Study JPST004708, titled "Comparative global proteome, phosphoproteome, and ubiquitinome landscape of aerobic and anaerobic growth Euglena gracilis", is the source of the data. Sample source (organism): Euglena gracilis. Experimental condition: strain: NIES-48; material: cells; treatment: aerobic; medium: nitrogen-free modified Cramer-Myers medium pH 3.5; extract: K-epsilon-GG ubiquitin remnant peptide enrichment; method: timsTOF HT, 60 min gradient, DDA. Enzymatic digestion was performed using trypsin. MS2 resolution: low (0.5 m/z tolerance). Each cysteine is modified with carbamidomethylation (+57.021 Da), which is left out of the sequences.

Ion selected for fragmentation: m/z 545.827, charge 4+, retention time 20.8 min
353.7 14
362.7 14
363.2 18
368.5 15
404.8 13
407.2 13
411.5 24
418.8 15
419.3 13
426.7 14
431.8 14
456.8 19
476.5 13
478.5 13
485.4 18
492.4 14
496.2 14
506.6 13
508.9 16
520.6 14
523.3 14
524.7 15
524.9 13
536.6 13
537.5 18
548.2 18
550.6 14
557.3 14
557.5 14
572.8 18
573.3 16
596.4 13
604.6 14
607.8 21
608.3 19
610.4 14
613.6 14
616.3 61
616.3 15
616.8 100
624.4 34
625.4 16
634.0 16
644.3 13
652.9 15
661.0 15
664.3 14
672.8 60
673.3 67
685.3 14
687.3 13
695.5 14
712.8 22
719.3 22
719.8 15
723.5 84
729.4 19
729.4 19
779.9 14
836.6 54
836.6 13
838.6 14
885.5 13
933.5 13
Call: KRIILVLIHSHNRYVYR
Match probability: 0.90
PTMs: none
Elemental formula: C101H166N32O22
Bond coverage: 4 of 16
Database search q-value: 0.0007
Protein: Small ribosomal subunit protein uS14c (rps14, P11538)
Residues: 12-28
Ion assignments: 616.8: y9(2+) | 624.4: b5 | 625.4: b5 isotope | 673.3: y10(2+) | 723.5: b6 | 729.4: y11(2+) | 836.6: b7